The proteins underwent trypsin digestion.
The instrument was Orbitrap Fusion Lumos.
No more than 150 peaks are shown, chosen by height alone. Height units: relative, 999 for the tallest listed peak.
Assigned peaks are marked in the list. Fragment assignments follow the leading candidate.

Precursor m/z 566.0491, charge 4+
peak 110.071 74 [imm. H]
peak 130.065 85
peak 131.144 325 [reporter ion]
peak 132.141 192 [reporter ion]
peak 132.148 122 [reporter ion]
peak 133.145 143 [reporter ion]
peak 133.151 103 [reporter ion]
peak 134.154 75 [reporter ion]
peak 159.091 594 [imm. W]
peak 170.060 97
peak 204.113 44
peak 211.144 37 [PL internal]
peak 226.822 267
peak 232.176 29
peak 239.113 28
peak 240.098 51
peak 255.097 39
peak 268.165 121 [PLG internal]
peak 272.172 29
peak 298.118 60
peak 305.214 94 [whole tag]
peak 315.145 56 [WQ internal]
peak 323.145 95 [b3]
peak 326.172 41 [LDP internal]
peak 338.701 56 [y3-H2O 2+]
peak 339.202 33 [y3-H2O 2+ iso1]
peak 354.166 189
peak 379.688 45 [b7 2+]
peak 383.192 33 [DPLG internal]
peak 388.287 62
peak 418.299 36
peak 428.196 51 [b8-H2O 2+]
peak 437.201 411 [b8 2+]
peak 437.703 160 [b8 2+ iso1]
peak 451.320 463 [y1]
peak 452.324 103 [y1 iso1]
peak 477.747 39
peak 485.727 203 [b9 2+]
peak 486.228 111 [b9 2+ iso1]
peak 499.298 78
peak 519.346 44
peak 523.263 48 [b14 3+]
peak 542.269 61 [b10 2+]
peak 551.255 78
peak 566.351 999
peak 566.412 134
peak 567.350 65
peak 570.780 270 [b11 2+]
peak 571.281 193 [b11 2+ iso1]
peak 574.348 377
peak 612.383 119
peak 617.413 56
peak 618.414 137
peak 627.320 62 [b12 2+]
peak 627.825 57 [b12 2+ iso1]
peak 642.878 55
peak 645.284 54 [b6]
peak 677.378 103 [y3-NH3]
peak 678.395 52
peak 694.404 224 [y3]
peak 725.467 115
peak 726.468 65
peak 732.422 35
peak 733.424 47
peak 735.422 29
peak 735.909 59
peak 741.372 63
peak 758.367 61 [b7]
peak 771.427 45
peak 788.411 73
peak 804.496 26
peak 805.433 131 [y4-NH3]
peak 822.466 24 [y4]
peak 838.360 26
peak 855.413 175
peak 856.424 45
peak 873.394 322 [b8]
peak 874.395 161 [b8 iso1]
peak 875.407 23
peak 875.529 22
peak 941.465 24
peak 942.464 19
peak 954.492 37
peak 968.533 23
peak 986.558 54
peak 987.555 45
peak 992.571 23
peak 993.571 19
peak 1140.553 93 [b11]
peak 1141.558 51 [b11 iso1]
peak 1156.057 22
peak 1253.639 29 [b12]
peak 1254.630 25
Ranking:
1) GHQHANLDPLGLWQQDK[TMTpro]: very strong, 99%
PTMs: a TMTpro tag on K17; Formula: C94[13C]7H154N28[15N]2O29; Theoretical neutral mass: 2260.1674 Da; Share of listed intensity explained: 56%; Bonds covered: 11 of 16; Stretches of unproven order: G1-Q3, H4-N6, Q15-D16